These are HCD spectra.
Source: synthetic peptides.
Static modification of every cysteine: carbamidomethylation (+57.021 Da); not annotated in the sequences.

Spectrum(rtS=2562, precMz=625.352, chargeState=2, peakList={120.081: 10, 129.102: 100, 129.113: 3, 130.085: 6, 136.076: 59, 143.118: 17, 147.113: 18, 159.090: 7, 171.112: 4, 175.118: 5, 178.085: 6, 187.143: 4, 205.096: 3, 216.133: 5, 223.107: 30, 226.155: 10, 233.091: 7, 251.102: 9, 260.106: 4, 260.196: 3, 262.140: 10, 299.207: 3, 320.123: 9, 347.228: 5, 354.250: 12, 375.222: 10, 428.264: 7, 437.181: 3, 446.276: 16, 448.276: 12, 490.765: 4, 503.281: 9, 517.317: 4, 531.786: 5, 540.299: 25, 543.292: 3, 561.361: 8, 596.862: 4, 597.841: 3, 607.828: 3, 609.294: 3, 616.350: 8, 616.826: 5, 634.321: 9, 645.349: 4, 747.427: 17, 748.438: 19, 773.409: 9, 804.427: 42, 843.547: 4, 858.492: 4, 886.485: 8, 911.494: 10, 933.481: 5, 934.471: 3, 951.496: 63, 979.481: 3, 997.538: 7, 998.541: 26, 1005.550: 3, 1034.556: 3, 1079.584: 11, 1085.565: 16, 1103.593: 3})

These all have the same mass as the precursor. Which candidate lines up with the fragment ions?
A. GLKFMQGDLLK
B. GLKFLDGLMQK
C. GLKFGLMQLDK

C. Matched b and y ions per candidate: 10 for A, 9 for B and 14 for C.

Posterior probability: 0.99
Fragment matches:
147.113 → y1+
262.140 → y2+
375.222 → y3+
503.281 → y4+
634.321 → y5+
804.427 → y7+
951.496 → y8+
1079.584 → y9+
540.299 → y9++
171.112 → b2+
299.207 → b3+
446.276 → b4+
747.427 → b7+
1103.593 → b10+
129.102 → y1-H2O+
130.085 → y1-NH3+
933.481 → y8-H2O+
934.471 → y8-NH3+
531.786 → y9-NH3++
428.264 → b4-H2O+
543.292 → b10-H2O++
143.118 → a2+
616.350 → prec-H2O++
205.096 → internal-FG
260.106 → internal-MQ
120.081 → imm. F